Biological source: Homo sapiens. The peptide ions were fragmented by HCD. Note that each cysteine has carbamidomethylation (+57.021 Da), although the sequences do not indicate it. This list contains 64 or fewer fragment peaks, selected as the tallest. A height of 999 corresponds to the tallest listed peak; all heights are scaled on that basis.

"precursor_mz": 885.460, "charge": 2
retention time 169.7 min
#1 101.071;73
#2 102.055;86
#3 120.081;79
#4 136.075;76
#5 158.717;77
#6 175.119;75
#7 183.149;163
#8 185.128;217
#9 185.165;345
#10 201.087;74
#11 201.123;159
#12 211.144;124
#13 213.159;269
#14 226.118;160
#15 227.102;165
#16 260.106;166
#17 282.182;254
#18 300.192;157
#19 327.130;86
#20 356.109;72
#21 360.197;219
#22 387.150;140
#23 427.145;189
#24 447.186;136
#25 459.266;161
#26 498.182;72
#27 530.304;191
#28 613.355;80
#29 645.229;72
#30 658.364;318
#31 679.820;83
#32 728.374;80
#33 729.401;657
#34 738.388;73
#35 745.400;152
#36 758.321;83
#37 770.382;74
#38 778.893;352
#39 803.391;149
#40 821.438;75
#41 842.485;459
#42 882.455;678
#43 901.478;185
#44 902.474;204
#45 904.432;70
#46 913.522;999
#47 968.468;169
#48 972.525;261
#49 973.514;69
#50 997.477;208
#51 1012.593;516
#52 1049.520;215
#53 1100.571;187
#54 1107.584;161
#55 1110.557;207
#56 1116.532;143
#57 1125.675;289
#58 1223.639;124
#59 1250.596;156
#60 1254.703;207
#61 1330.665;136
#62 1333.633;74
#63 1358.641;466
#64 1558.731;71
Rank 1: EEDAAELVALAQAVNAR [99%]
PTMs: none; Monoisotopic mass: 1768.8955 Da; Matched intensity: 37%; Protein's organism: Homo sapiens; Measured neutral mass: 1768.905 Da
Assigned peaks:
- y9, 913.522
- y7, 729.401
- y10, 1012.593
- y8, 842.485
- y6, 658.364
- y11, 1125.675
- y3, 360.197
- y5, 530.304
- b4-H2O, 427.145
- y4, 459.266
- internal EDAA, 387.150
- a1, 102.055
- b7, 758.321
- y1, 175.119
- immonium Q, 101.071
- b5-H2O, 498.182
- b3-H2O, 356.109